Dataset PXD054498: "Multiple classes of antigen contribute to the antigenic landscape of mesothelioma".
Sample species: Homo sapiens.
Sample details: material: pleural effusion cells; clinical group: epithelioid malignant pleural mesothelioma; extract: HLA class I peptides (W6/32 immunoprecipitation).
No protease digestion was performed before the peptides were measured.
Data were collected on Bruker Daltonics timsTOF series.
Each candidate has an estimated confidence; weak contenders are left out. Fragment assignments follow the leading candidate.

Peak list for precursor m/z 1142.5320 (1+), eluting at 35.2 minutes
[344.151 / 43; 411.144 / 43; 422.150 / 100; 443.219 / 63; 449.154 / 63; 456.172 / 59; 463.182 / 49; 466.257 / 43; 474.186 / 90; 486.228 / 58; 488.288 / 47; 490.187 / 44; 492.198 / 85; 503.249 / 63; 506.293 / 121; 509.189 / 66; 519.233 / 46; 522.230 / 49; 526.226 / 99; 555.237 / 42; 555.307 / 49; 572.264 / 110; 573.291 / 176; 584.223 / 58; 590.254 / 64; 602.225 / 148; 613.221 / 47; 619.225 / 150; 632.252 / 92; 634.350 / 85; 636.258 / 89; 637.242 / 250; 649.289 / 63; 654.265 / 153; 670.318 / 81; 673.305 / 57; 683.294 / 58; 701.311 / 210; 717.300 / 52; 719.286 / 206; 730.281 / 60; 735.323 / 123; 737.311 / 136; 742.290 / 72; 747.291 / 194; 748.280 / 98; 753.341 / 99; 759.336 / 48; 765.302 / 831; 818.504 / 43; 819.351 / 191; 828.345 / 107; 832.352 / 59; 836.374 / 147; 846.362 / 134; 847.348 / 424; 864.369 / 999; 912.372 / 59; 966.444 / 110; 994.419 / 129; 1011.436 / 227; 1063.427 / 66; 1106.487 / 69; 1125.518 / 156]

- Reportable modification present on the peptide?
  None.

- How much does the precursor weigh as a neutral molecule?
  A neutral mass of 1141.525 Da follows from (m/z − 1.00728) × 1.

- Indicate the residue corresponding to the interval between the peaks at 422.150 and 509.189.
  Observed 87.039, residue mass 87.032, matched to serine (S).

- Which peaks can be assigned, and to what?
  b7 (864.369), b6 (765.302), b7-NH3 (847.348), b5 (637.242), b8 (1011.436), b6-H2O (747.291), p-NH3 (1125.518), b5-H2O (619.225), a7 (836.374), a6 (737.311), b7-H2O (846.362), b8-NH3 (994.419), y4 (506.293), b3 (422.150), b6-NH3 (748.280), internal EESQ (474.186), y5 (634.350), b4 (509.189), internal SQQV (443.219), y4-H2O (488.288), internal SQQ (344.151)

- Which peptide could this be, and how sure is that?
  YEESQQVFL
How sure: confident

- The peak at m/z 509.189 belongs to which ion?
  The signal at m/z 509.189 is annotated b4: the first 4 residues (YEES), charge 1+.

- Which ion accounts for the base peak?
  Identity of m/z 864.369: b7 - the first 7 residues (YEESQQV), charge 1+.

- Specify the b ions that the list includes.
  b3, b4, b5, b6, b7 and b8.

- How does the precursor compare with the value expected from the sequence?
  Referenced to the computed m/z of 1142.5364, the error is -3.9 ppm.